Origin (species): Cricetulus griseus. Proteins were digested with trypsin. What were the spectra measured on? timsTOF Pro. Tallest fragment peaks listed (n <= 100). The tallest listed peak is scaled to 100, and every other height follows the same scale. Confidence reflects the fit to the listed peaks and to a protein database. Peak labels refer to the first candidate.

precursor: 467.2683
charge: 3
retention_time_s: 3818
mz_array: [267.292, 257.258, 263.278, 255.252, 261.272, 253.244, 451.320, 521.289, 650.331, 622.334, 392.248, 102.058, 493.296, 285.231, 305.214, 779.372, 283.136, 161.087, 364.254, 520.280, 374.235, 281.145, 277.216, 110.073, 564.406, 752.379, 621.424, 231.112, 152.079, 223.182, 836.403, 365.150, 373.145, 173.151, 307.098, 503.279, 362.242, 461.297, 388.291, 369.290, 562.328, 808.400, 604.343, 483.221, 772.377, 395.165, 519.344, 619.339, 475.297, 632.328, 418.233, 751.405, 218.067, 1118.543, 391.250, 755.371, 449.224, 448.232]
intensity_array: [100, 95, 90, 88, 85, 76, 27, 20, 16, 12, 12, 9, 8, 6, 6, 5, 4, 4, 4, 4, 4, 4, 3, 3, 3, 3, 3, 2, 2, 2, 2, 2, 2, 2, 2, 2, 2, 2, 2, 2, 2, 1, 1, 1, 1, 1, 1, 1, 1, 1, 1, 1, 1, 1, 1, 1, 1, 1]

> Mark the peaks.
y1 (451.320), y2 (564.406), y3 (621.424), b1 (392.248), b2 (521.289), b3 (650.331), b4 (779.372), b5 (836.403), b2-H2O (503.279), b3-H2O (632.328), a1 (364.254), a2 (493.296), a3 (622.334), a5 (808.400), intact tag (305.214)

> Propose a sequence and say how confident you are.
(tmtpro)-SEEEGLK(tmtpro)
Match probability: 0.99

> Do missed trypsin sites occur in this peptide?
Zero.

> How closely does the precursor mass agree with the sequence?
Theoretical m/z 467.2690; mass error -1.5 ppm.